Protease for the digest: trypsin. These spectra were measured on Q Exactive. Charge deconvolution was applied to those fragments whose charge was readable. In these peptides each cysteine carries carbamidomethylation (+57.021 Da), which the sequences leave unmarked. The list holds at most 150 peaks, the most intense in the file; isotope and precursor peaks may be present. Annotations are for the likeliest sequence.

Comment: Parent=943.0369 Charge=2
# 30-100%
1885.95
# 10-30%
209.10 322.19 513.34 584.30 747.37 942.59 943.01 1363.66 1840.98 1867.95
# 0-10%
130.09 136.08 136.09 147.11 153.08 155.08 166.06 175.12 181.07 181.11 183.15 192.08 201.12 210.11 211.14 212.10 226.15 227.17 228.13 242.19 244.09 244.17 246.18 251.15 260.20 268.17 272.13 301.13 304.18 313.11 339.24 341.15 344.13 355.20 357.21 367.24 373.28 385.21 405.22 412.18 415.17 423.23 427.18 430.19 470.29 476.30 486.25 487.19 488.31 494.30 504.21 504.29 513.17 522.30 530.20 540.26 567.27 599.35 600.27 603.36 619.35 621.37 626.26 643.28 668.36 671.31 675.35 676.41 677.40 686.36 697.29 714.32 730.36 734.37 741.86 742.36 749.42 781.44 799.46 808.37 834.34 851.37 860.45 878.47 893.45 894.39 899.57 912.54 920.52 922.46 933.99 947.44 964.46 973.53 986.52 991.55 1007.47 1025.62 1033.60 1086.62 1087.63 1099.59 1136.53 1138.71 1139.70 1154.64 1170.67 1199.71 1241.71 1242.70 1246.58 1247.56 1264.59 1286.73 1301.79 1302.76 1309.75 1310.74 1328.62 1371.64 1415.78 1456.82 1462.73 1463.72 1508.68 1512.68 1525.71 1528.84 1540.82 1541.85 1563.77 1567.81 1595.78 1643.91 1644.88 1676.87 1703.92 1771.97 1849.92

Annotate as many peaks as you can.
ion	m/z
y1-NH3+	130.09
imm Y	136.08
y1+	147.11
y2-H2O+	226.15
b2+	242.19
y2+	244.17
internal-PNE	341.15
y3-H2O+	355.20
b3+	357.21
b4+	470.29
internal-KDLE	486.25
internal-YPNE	504.21
y5-NH3+	567.27
y5+	584.30
b5+	599.35
b6-H2O+	668.36
y6+	747.37
b7+	799.46
y7+	860.45
b8+	912.54
y8+	973.53
b9+	1025.62
y9+	1086.62
b10+	1138.71
y10+	1199.71
y11+	1286.73
y12+	1415.78
y15+	1771.97

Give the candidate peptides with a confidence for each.
- LKDLESLLILYPNEPK [99%]

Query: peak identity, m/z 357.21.
m/z 357.21 = b3+; the first 3 residues (LKD), charge 1+.

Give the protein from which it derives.
Signal transducer and activator of transcription (NEMVEDRAFT_v1g241935, A7S084), residues 681 to 696.